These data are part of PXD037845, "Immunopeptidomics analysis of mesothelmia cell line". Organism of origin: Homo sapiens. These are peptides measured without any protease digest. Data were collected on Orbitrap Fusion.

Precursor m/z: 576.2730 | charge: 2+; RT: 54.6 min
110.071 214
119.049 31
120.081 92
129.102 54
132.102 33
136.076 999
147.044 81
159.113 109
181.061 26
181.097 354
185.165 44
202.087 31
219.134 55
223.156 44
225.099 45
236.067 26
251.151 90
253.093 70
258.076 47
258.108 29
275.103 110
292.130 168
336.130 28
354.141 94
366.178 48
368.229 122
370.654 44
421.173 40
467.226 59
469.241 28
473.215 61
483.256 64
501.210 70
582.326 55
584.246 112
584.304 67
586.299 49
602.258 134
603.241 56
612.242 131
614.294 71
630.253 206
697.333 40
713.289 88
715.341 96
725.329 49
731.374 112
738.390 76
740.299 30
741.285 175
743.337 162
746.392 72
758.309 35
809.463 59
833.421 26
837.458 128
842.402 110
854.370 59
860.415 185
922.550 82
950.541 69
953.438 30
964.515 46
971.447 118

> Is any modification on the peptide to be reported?
No, nothing to report.

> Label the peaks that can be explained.
- y3, 368.229
- y4, 483.256
- y5, 584.304
- y6, 731.374
- y7, 860.415
- b2, 292.130
- b3, 421.173
- y7-H2O, 842.402
- y8-NH3, 971.447
- b2-NH3, 275.103
- int TDH-H2O, 336.130
- int TDH, 354.141
- int DHL, 366.178
- int TDHL, 467.226
- int FTDH, 501.210
- imm. H, 110.071
- imm. F, 120.081
- imm. Y, 136.076

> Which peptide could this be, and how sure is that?
  YQEFTDHLV, 99%